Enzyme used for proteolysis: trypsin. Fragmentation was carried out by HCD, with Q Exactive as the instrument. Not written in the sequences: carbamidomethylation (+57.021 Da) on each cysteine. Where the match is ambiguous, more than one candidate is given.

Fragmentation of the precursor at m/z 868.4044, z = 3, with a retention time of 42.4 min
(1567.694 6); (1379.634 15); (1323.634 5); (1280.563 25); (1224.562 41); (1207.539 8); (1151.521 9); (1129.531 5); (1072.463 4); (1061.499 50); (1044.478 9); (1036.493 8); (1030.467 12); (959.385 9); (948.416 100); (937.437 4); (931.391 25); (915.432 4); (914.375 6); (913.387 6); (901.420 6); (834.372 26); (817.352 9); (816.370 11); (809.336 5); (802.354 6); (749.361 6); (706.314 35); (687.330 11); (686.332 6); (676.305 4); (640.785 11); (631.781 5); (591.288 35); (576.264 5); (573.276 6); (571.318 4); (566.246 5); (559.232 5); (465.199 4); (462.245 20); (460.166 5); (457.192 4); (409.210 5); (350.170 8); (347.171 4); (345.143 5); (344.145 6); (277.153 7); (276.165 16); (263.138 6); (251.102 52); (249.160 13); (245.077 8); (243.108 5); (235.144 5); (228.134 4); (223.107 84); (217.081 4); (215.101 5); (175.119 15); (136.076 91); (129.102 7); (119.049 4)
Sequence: SYVDTQDKVDEVYLNQDEWTR
How sure: 99%
PTMs: none
Calculated monoisotopic mass: 2602.1823 Da
Mass error: +3.5 ppm
Intensity explained: 86%
Backbone bonds with an ion: 17 of 20
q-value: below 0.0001
Observed mass: 2602.191 Da
Order taken from the database: S1-Y2, Q6-D7, K8-V9
Peak identities: y7 (948.416); immonium Y (136.076); a2 (223.107); b2 (251.102); y8 (1061.499); y9 (1224.562); y5 (706.314); y4 (591.288); y6 (834.372); y7-NH3 (931.391); b11 (1280.563); y3 (462.245); y2 (276.165); y1 (175.119); b12 (1379.634); int YL-CO (249.160); y6-H2O (816.370); b11^2 (640.785); y8-NH3 (1044.478); b10 (1151.521); y6-NH3 (817.352); b9 (1036.493); y9-NH3 (1207.539); int DE (245.077); b3 (350.170); int YL (277.153); int YV (263.138); int VDE (344.145); y4-H2O (573.276); y12 (1567.694); b11-H2O^2 (631.781); y10 (1323.634); b10^2 (576.264); int NQ (243.108); int YV-CO (235.144); int VD (215.101); b5 (566.246); b7 (809.336); int DTQD (460.166); b4 (465.199); int DT (217.081); int LN (228.134)